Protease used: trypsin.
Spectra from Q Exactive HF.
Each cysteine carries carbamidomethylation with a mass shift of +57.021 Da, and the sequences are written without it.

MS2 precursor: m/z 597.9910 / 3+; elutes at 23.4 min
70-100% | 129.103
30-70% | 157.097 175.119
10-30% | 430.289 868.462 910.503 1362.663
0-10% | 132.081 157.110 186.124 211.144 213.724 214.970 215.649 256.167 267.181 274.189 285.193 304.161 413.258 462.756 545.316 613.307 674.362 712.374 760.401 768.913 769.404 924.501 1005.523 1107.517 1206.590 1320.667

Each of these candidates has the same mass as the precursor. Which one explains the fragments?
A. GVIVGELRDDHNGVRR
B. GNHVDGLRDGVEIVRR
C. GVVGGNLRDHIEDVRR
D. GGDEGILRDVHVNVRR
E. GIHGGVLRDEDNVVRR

C

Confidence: 99%
Peaks accounted for:
129.103 a2
157.097 b2
157.110 y1-H2O
175.119 y1
215.649 y3²⁺
256.167 b3
413.258 y3-NH3
430.289 y3
462.756 y7²⁺
545.316 y4
674.362 y5
760.401 y13-NH3²⁺
768.913 y13²⁺
868.462 b9
924.501 y7
1005.523 b10
1362.663 b13